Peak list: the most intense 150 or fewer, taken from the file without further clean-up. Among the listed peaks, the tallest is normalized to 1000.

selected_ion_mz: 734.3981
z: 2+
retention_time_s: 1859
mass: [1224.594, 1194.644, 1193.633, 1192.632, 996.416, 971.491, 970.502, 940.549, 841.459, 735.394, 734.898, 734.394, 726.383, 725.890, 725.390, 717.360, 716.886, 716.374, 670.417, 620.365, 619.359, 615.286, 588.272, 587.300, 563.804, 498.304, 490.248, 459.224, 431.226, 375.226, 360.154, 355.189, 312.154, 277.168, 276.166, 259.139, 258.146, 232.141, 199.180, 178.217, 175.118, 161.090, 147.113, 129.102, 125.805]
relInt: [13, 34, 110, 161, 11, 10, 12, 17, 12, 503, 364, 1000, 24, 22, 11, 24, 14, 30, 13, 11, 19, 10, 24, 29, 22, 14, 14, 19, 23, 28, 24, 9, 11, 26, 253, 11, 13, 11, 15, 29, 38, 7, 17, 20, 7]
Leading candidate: LIDREIISHDTR (very strong)
Modified residues: none | Elemental formula: C62H106N20O21 | Calculated monoisotopic mass: 1466.7841 Da | Intensity explained: 25% | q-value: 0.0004 | Source protein: NADH-cytochrome b5 reductase 3 (CYB5R3, P00387) | Observed mass: 1466.782 Da | Residues the ladder does not order: L1-D3, H9-D10
Peak identities: 276.166 = y2 | 1192.632 = b10 | 1193.633 = b10 M+1 | 175.118 = y1 | 1194.644 = b10 M+2 | 277.168 = y2 M+1 | 563.804 = y9++ | 725.890 = prec-NH3++ | 940.549 = b8 | 199.180 = a2 | 498.304 = b4 | 1224.594 = y10-NH3 | 970.502 = y8 | 841.459 = y7 | 259.139 = y2-NH3 | 725.390 = prec-H2O++ | 615.286 = y5

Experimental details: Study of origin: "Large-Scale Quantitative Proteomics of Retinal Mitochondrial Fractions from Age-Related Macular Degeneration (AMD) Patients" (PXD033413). This sample is of Homo sapiens origin. The protease used was trypsin. Instrument of acquisition: Orbitrap Fusion Lumos.